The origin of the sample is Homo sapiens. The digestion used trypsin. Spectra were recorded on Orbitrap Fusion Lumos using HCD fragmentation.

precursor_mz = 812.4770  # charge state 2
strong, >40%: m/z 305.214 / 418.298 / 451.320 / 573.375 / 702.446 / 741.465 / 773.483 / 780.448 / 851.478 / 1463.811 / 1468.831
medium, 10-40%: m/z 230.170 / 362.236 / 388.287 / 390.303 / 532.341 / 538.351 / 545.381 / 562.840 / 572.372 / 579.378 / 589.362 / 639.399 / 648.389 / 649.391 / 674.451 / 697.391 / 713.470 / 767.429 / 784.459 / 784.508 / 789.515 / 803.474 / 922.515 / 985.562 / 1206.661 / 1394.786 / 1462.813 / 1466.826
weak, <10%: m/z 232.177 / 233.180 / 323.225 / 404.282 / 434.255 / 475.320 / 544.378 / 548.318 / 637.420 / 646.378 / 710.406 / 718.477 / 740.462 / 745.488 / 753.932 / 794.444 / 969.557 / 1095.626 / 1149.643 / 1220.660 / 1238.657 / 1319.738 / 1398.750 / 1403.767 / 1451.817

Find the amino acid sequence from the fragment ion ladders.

The uncharged mass of the precursor at m/z 812.4770 (2+) is 1622.939 Da.

The y ions, taken from the C-terminus, build up from water plus a proton (19.018):
y1 451.320: +432.302 = K(+304.21)
y2 538.351: +87.031 = S
y3 639.399: +101.048 = T
y5 851.478: +212.079 = maybe D + P; order not shown
y6 922.515: +71.037 = A
y? 1149.643: +227.128 = maybe A + R, or L/I + N, or Q + V; order not shown
y? 1206.661: +57.018 = G
What is left from the last y ion to MH+: 417.29 = L/I with the terminal +304.21

In the b series, reading runs from the N-terminus and begins at a proton (1.007):
b1 418.298: +417.291 = L/I with the terminal +304.21
b2 475.320: +57.022 = G
b3 532.341: +57.021 = G
b4 589.362: +57.021 = G
b5 702.446: +113.084 = L/I
b6 773.483: +71.037 = A
b8 985.562: +212.079 = maybe D + P; order not shown
From the end of the b ladder to the whole peptide (MH+, less water): 620.37 = a gap, left open

These singly charged ions give only part of the sequence: (tmtpro)-LGGGLA(212.079 Da)TSK(tmtpro). L is written for L/I.

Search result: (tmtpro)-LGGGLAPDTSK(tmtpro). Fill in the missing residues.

PD weighs 212.080, for the gap of 212.079.
Calculated mass 1622.949 Da; observed 1622.939 Da.

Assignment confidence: probable, 90%
Interpreted peaks: whole tag (305.214); a1+ (390.303); b1+ (418.298); y1+ (451.320); b2+ (475.320); b3+ (532.341); y2+ (538.351); b4+ (589.362); y3+ (639.399); a5+ (674.451); b5+ (702.446); a6+ (745.488); b6+ (773.483); parent-H2O++ (803.474); y5+ (851.478); y6+ (922.515); b8+ (985.562); y9+ (1149.643); y10+ (1206.661)